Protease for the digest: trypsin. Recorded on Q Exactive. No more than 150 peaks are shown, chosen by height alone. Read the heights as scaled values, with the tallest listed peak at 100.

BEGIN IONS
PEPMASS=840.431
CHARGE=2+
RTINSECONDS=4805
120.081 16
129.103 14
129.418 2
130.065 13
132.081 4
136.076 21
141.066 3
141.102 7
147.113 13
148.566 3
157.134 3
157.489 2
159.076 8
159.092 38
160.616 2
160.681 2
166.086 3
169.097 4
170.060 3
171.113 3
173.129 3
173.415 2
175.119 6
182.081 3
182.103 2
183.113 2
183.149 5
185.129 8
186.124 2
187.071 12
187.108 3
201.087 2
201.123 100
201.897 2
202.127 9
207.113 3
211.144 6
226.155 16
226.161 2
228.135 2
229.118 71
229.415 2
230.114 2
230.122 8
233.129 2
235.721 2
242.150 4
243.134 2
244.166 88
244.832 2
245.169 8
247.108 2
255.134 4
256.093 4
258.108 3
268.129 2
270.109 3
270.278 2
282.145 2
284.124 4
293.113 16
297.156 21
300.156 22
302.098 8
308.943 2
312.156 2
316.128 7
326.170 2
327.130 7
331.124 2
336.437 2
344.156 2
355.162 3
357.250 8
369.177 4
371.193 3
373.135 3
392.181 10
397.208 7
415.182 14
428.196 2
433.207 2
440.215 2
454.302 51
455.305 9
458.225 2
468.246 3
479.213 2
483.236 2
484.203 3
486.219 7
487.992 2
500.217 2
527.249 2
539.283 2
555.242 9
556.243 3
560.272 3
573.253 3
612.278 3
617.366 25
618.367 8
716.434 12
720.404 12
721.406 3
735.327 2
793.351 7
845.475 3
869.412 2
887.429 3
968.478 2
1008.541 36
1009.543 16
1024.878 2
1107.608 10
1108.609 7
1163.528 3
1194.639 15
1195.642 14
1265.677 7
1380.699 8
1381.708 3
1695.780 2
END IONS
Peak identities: y1 147.113, y2 244.166, y3 357.250, y4 454.302, y5 617.366, y6 716.434, y7 845.475, y8 1008.541, y9 1107.608, y10 1194.639, y11 1265.677, y12 1380.699, b2 229.118, b3 300.156, b4 415.182, b5 486.219, b6 573.253, y1-H2O 129.103, y2-H2O 226.155, b3-H2O 282.145, b6-H2O 555.242, a2 201.123, a5 458.225, int AS-H2O 141.066, int LA-CO 157.134, int AS 159.076, int SV-H2O 169.097, int PL-CO 183.149, int LA 185.129, int AD 187.071, int SV 187.108, int PL 211.144, int ADA 258.108, int YE 293.113, int LADA 371.193, int VYE 392.181, int SVYE 479.213, Y immonium 136.076, a2 isotope 202.127, b2 isotope 230.122, y2 isotope 245.169, y4 isotope 455.305, b6-H2O isotope 556.243, y5 isotope 618.367, y8 isotope 1009.543, y9 isotope 1108.609, y10 isotope 1195.642, y12 isotope 1381.708
Sequences that fit:
1) DLADASVYEVYPLPK (99%)
Modified residues: none | Calculated mass: 1678.8454 Da | Explained intensity: 70% | Cleavages seen: 13 of 14 | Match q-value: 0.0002 | Measured neutral mass: 1678.847 Da | Order not shown by the fragments: D1-L2